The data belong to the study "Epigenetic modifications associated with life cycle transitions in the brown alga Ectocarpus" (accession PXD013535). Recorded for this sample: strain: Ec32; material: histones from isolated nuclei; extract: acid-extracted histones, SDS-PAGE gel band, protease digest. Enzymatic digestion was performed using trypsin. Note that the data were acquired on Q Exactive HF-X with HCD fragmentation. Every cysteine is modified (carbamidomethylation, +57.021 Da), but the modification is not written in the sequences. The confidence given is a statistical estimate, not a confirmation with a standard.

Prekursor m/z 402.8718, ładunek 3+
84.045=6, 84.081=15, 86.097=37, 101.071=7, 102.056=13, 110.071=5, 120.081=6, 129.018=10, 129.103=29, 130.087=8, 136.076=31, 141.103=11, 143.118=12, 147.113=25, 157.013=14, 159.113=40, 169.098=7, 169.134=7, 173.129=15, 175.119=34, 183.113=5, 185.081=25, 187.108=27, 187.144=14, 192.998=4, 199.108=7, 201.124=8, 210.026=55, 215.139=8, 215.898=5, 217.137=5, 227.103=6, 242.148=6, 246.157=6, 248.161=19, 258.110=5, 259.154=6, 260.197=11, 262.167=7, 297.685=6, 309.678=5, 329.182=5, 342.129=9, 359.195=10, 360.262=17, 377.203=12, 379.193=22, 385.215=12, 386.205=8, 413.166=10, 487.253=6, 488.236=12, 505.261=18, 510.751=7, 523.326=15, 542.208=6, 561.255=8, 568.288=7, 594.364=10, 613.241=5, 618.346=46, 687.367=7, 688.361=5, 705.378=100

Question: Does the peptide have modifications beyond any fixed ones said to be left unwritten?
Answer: Yes: methylation on K10.

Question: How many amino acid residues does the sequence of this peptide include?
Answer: Its length is 11 residues.

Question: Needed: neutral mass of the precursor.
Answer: Evaluating 3 × (m/z − 1.00728) gives 1205.594 Da.

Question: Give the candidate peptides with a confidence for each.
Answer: APEDAEAYAK(+14.02)K
Confidence: firm, 99%

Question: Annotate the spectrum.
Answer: 147.113: y1, 360.262: y3, 523.326: y4, 262.167: y4^2, 594.364: y5, 297.685: y5^2, 568.288: y10^2, 379.193: y10^3, 169.098: b2, 413.166: b4, 129.103: y1-H2O, 130.087: y1-NH3, 510.751: y9-H2O^2, 141.103: a2, 84.045: Imm-E-H2O, 84.081: Imm-K-NH3, 102.056: Imm-E, 136.076: Imm-Y